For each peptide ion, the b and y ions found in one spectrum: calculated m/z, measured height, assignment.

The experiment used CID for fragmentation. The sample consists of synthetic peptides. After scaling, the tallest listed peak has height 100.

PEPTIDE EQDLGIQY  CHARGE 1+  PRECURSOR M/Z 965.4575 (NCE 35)
[
310.140 : 4 <y2>,
373.135 : 5 <b3>,
423.224 : 3 <y3>,
480.245 : 5 <y4>,
486.219 : 10 <b4>,
543.241 : 16 <b5>,
593.329 : 10 <y5>,
656.325 : 100 <b6>,
708.356 : 4 <y6>,
784.384 : 84 <b7>
]

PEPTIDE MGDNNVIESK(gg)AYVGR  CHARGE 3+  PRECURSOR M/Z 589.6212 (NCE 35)
[
189.069 : 1 <b2>,
232.140 : 11 <y2>,
304.096 : 2 <b3>,
331.209 : 14 <y3>,
404.227 : 9 <y6²⁺>,
418.139 : 2 <b4>,
447.743 : 26 <y7²⁺>,
494.272 : 34 <y4>,
512.265 : 16 <y8²⁺>,
532.182 : 4 <b5>,
565.309 : 40 <y5>,
568.807 : 22 <y9²⁺>,
601.777 : 1 <b10²⁺>,
618.341 : 5 <y10²⁺>,
631.250 : 12 <b6>,
637.296 : 2 <b11²⁺>,
675.362 : 6 <y11²⁺>,
718.827 : 1 <b12²⁺>,
732.384 : 6 <y12²⁺>,
744.334 : 9 <b7>,
768.362 : 3 <b13²⁺>,
789.897 : 12 <y13²⁺>,
807.447 : 4 <y6>,
818.408 : 100 <y14²⁺>,
873.377 : 7 <b8>,
894.479 : 5 <y7>,
960.409 : 2 <b9>,
1023.522 : 5 <y8>,
1136.606 : 3 <y9>
]

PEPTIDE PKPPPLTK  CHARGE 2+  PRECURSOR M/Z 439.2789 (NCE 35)
[
226.155 : 38 <b2>,
323.208 : 1 <b3>,
326.705 : 6 <y6²⁺>,
390.753 : 3 <y7²⁺>,
420.261 : 2 <b4>,
555.350 : 2 <y5>,
652.403 : 100 <y6>
]

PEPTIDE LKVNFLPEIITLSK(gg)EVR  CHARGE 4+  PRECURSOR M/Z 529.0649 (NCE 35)
[
358.229 : 6 <b6²⁺>,
466.937 : 31 <y11³⁺>,
504.631 : 1 <y12³⁺>,
586.854 : 1 <y9²⁺>,
602.366 : 5 <b5>,
634.884 : 2 <b11²⁺>,
651.375 : 1 <y10²⁺>,
699.901 : 100 <y11²⁺>,
715.450 : 7 <b6>
]

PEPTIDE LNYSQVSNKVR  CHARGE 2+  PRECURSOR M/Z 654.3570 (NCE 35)
[
228.134 : 18 <b2>,
274.187 : 10 <y2>,
391.198 : 11 <b3>,
402.282 : 8 <y3>,
415.746 : 4 <y7²⁺>,
459.262 : 17 <y8²⁺>,
478.230 : 6 <b4>,
516.325 : 15 <y4>,
517.767 : 4 <b9²⁺>,
540.793 : 98 <y9²⁺>,
597.815 : 53 <y10²⁺>,
603.357 : 100 <y5>,
606.288 : 8 <b5>,
702.426 : 55 <y6>,
705.357 : 9 <b6>,
792.389 : 2 <b7>,
830.484 : 39 <y7>,
906.432 : 3 <b8>,
917.516 : 69 <y8>,
1034.526 : 3 <b9>,
1080.580 : 32 <y9>,
1133.595 : 15 <b10>,
1194.623 : 2 <y10>
]

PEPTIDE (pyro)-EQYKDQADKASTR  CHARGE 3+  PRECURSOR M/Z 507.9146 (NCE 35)
[
175.119 : 4 <y1>,
240.098 : 11 <b2>,
276.167 : 3 <y2>,
281.669 : 23 <y5²⁺>,
339.182 : 9 <y6²⁺>,
363.199 : 37 <y3>,
374.701 : 11 <y7²⁺>,
387.674 : 1 <b6²⁺>,
403.161 : 6 <b3>,
423.193 : 2 <b7²⁺>,
434.236 : 100 <y4>,
438.730 : 49 <y8²⁺>,
480.707 : 1 <b8²⁺>,
496.244 : 77 <y9²⁺>,
531.256 : 4 <b4>,
560.291 : 25 <y10²⁺>,
562.331 : 25 <y5>,
580.273 : 6 <b10²⁺>,
623.789 : 2 <b11²⁺>,
641.823 : 44 <y11²⁺>,
646.283 : 50 <b5>,
677.358 : 17 <y6>,
748.395 : 6 <y7>,
774.342 : 10 <b6>,
845.379 : 5 <b7>,
876.453 : 2 <y8>,
960.406 : 22 <b8>,
991.480 : 2 <y9>,
1088.501 : 2 <b9>
]

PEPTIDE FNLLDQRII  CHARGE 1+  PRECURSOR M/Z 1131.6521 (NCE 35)
[
375.203 : 2 <b3>,
401.287 : 2 <y3>,
488.287 : 1 <b4>,
529.346 : 100 <y4>,
603.314 : 2 <b5>,
644.373 : 3 <y5>,
731.372 : 2 <b6>,
757.457 : 1 <y6>,
870.541 : 8 <y7>,
887.473 : 36 <b7>,
984.584 : 2 <y8>,
1000.557 : 13 <b8>
]

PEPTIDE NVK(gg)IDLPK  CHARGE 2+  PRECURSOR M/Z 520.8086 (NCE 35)
[
214.119 : 14 <b2>,
244.166 : 31 <y2>,
357.250 : 24 <y3>,
414.253 : 27 <y6²⁺>,
456.257 : 34 <b3>,
463.787 : 57 <y7²⁺>,
472.277 : 22 <y4>,
569.341 : 9 <b4>,
585.361 : 58 <y5>,
684.367 : 18 <b5>,
797.452 : 27 <b6>,
827.499 : 100 <y6>,
894.504 : 2 <b7>,
926.567 : 1 <y7>
]

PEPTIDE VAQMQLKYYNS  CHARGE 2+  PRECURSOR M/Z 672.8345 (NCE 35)
[
220.093 : 12 <y2>,
299.171 : 18 <b3>,
383.156 : 10 <y3>,
394.203 : 1 <y6²⁺>,
400.228 : 2 <b7²⁺>,
430.212 : 11 <b4>,
458.232 : 13 <y7²⁺>,
481.760 : 8 <b8²⁺>,
523.752 : 10 <y8²⁺>,
546.219 : 22 <y4>,
558.270 : 30 <b5>,
563.292 : 16 <b9²⁺>,
587.782 : 39 <y9²⁺>,
620.313 : 83 <b10²⁺>,
623.300 : 8 <y10²⁺>,
787.398 : 38 <y6>,
799.449 : 27 <b7>,
915.457 : 24 <y7>,
962.513 : 45 <b8>,
1046.498 : 26 <y8>,
1125.576 : 100 <b9>,
1174.556 : 2 <y9>
]

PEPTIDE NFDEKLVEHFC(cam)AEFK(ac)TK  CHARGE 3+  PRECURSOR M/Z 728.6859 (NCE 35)
[
248.160 : 3 <y2>,
262.119 : 6 <b2>,
283.171 : 1 <y4²⁺>,
317.645 : 4 <b5²⁺>,
374.187 : 2 <b6²⁺>,
377.146 : 4 <b3>,
383.211 : 2 <y6²⁺>,
418.266 : 6 <y3>,
423.721 : 2 <b7²⁺>,
463.226 : 1 <y7²⁺>,
488.243 : 2 <b8²⁺>,
506.188 : 6 <b4>,
536.760 : 7 <y8²⁺>,
556.772 : 21 <b9²⁺>,
565.334 : 14 <y4>,
605.290 : 28 <y9²⁺>,
630.306 : 10 <b10²⁺>,
634.283 : 8 <b5>,
669.811 : 7 <y10²⁺>,
694.377 : 18 <y5>,
710.322 : 52 <b11²⁺>,
719.345 : 93 <y11²⁺>,
745.840 : 3 <b12²⁺>,
747.367 : 6 <b6>,
765.414 : 20 <y6>,
775.887 : 36 <y12²⁺>,
810.362 : 7 <b13²⁺>,
839.935 : 21 <y13²⁺>,
846.436 : 8 <b7>,
883.896 : 7 <b14²⁺>,
904.456 : 42 <y14²⁺>,
925.445 : 33 <y7>,
961.969 : 100 <y15²⁺>,
968.949 : 8 <b15²⁺>,
975.478 : 10 <b8>,
1019.472 : 7 <b16²⁺>,
1035.504 : 7 <y16²⁺>,
1072.513 : 21 <y8>,
1112.537 : 8 <b9>,
1209.572 : 4 <y9>,
1259.605 : 1 <b10>,
1338.615 : 3 <y10>,
1619.716 : 1 <b13>
]